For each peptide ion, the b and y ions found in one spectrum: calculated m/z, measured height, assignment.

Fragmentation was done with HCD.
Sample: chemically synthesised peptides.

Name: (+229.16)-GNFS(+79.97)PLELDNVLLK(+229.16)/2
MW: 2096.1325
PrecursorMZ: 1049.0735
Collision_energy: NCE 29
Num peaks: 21
287.192 80 b1
376.276 699 y1
401.235 190 b2
489.360 340 y2
548.303 190 b3
602.444 330 y3
701.512 70 y4
715.301 130 b4
815.555 549 y5
925.438 110 b6
930.582 160 y6
1043.666 280 y7
1054.481 190 b7
1172.709 130 y8
1282.592 160 b9
1382.846 999 y10
1396.635 40 b10
1495.703 70 b11
1549.844 40 y11
1608.787 50 b12
1721.871 70 b13

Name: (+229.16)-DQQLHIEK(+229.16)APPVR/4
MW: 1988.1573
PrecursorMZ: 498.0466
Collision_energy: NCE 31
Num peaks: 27
175.119 333 y1
345.197 115 b1
425.929 282 y9+++
426.232 307 b5++
448.798 141 y6++
463.624 26 y10+++
468.293 115 y4
473.256 154 b2
482.774 64 b6++
484.285 166 b8+++
506.310 26 y11+++
507.965 295 b9+++
513.319 577 y7++
539.330 77 y5
540.315 90 b10+++
547.296 26 b7++
548.996 51 y12+++
569.861 999 y8++
572.666 38 b11+++
601.314 474 b3
605.689 166 b12+++
638.390 666 y9++
694.932 77 y10++
714.398 435 b4
725.925 13 b8++
761.443 38 b9++
851.457 38 b5

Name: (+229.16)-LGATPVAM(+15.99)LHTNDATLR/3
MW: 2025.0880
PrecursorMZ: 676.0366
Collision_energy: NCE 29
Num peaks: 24
175.119 260 y1
343.254 170 b1
389.251 60 y3
460.288 420 y4
464.236 390 y8++
471.313 110 b3
520.778 120 y9++
572.361 699 b4
575.315 110 y5
618.852 110 b10++
629.814 100 y11++
669.376 160 b11++
689.358 350 y6
727.875 90 y13++
768.482 460 b6
783.911 200 b13++
790.405 969 y7
839.519 430 b7
927.464 999 y8
986.554 320 b8
1040.548 270 y9
1099.638 200 b9
1187.584 90 y10
1258.621 60 y11

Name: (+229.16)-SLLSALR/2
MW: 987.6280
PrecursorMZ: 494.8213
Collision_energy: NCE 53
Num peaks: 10
175.119 999 y1
288.203 80 y2
317.202 929 b1
359.240 60 y3
430.286 969 b2
446.272 50 y4
543.370 579 b3
559.356 40 y5
630.402 310 b4
701.440 20 b5

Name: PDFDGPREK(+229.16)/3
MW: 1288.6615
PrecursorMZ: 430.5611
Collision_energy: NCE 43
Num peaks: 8
213.087 170 b2
376.276 240 y1
379.740 50 y4++
408.250 999 y5++
465.764 20 y6++
505.318 240 y2
539.298 80 y7++
596.812 80 y8++

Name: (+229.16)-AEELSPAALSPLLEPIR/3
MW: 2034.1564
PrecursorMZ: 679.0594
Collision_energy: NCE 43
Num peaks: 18
175.119 250 y1
301.207 80 b1
385.256 460 y3
430.250 260 b2
514.298 130 y4
559.292 649 b3
627.382 300 y5
672.377 569 b4
740.466 250 y6
759.409 999 b5
837.519 799 y7
856.461 50 b6
924.551 350 y8
927.498 340 b7
998.536 250 b8
1037.635 100 y9
1108.672 80 y10
1179.710 40 y11

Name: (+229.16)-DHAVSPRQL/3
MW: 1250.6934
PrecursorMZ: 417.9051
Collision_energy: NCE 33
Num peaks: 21
132.102 20 y1
241.632 999 b2++
257.161 50 y4++
260.160 10 y2
277.150 430 b3++
300.677 20 y5++
326.684 50 b4++
345.197 310 b1
370.200 60 b5++
416.262 40 y3
454.259 150 y8++
482.256 939 b2
496.777 20 b7++
513.314 430 y4
553.293 380 b3
560.807 10 b8++
600.346 889 y5
652.362 30 b4
699.415 420 y6
739.394 10 b5
770.452 100 y7